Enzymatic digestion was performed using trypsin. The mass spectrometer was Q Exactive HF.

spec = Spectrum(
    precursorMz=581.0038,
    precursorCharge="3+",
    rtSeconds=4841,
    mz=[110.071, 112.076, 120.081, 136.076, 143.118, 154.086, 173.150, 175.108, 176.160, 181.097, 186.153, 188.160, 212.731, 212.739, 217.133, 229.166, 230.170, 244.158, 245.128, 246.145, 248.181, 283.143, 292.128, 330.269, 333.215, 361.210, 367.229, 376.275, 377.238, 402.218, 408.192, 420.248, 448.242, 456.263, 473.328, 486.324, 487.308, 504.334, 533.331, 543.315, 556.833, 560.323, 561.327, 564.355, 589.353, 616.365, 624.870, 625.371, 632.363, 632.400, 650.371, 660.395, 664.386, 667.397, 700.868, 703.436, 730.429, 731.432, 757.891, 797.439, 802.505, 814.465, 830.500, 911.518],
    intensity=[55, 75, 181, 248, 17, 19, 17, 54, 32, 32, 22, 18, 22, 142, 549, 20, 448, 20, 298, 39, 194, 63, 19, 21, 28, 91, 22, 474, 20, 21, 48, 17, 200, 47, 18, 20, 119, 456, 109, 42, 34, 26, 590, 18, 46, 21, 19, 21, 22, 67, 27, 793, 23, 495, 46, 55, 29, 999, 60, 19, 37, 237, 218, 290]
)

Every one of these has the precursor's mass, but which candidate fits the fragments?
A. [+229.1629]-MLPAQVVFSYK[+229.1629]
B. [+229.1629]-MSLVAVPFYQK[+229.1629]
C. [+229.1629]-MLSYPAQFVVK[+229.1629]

Candidate B, [+229.1629]-MSLVAVPFYQK[+229.1629].

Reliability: almost certain, 99%
Assignments: y1 = 376.275, y2 = 504.334, y3 = 667.397, y4 = 814.465, y5 = 911.518, y5^2+ = 456.263, b1 = 361.210, b2 = 448.242, b3 = 561.327, b4 = 660.395, b5 = 731.432, b6 = 830.500, y2-H2O = 486.324, y2-NH3 = 487.308, y2-NH3^2+ = 244.158, y3-NH3 = 650.371, y4-NH3 = 797.439, b3-H2O = 543.315, a1 = 333.215, a2 = 420.248, a3 = 533.331, a4 = 632.400, a5 = 703.436, a6 = 802.505, int(PF-CO) = 217.133, int(PF) = 245.128, int(YQ) = 292.128, int(VAVP) = 367.229, int(PFY) = 408.192, imm(F) = 120.081, imm(Y) = 136.076, whole tag = 230.170